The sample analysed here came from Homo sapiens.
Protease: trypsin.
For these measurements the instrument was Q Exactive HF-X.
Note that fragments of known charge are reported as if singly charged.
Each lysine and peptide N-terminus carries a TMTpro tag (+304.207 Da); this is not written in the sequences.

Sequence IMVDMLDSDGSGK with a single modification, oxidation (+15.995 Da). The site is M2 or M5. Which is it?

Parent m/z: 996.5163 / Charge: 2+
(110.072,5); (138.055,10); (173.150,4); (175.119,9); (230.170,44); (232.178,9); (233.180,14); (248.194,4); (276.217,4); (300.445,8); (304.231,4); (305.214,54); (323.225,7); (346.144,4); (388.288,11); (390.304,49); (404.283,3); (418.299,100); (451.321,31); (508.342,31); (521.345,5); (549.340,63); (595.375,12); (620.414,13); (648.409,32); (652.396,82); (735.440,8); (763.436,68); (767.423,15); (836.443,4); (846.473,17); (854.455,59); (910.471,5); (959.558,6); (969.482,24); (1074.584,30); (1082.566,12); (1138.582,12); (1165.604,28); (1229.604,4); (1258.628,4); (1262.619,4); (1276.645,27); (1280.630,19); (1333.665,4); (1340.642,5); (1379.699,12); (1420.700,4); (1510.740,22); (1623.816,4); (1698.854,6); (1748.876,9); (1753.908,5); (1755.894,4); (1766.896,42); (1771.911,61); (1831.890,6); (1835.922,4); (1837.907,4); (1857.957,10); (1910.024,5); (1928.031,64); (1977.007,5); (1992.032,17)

The site turns out to be M5: IMVDM[Oxidation]LDSDGSGK. Ion evidence (b2 at 549.340, b3 at 648.409 and b4 at 763.436) fits M5, not M2.

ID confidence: near certain, 99%
Matched peaks:
305.214,cleaved tag
346.144,internal MVD
390.304,a1
418.299,b1
451.321,y1
508.342,y2
521.345,a2
549.340,b2
595.375,y3
620.414,a3
648.409,b3
652.396,y4
735.440,a4
763.436,b4
767.423,y5
836.443,y6-H2O
846.473,b5-CH4SO
854.455,y6
910.471,b5
959.558,b6-CH4SO
969.482,y7
1074.584,b7-CH4SO
1082.566,y8
1138.582,b7
1165.604,y9-CH4SO
1229.604,y9
1276.645,b9-CH4SO
1280.630,y10-CH4SO
1333.665,b10-CH4SO
1340.642,b9
1379.699,y11-CH4SO
1420.700,b11-CH4SO
1510.740,y12-CH4SO
1992.032,precursor